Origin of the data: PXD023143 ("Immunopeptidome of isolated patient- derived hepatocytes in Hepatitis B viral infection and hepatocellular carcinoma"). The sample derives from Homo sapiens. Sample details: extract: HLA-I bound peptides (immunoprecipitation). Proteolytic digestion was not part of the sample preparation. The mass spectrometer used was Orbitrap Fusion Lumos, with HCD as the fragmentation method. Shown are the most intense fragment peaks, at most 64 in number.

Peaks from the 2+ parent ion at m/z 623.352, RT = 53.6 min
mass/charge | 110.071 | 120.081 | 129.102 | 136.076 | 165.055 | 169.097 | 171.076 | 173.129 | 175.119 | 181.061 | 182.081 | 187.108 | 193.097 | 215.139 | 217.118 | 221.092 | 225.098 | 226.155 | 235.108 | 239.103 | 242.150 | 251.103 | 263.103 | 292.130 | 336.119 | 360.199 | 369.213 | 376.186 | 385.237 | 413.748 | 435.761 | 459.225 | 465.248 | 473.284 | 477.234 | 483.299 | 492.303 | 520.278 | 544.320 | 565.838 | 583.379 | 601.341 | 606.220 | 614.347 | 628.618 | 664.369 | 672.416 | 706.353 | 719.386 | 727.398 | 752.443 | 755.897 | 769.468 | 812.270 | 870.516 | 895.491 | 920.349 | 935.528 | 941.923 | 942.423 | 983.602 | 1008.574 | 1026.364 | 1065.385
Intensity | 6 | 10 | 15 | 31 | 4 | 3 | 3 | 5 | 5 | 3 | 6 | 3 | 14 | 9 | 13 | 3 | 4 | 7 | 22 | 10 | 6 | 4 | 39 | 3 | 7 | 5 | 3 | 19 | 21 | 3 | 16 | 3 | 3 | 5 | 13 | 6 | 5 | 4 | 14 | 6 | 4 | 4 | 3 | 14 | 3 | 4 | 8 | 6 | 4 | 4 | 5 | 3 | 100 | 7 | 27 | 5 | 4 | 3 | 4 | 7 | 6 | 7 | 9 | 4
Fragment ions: 175.119 = y1 | 360.199 = y3 | 473.284 = y4 | 544.320 = y5 | 672.416 = y6 | 769.468 = y7 | 385.237 = y7^2+ | 870.516 = y8 | 435.761 = y8^2+ | 983.602 = y9 | 492.303 = y9^2+ | 565.838 = y10^2+ | 263.103 = b2 | 376.186 = b3 | 477.234 = b4 | 752.443 = y7-17 | 483.299 = y9-18^2+ | 459.225 = b4-18 | 235.108 = a2 | 614.347 = p-18^2+ | 215.139 = internal LT | 226.155 = internal PK | 120.081 = imm. F
Top candidate: DFLTPKAIANR, 0.99
Molecular formula: C56H92N16O16 | Matched intensity: 60% | Order not shown by the fragments: A9-N10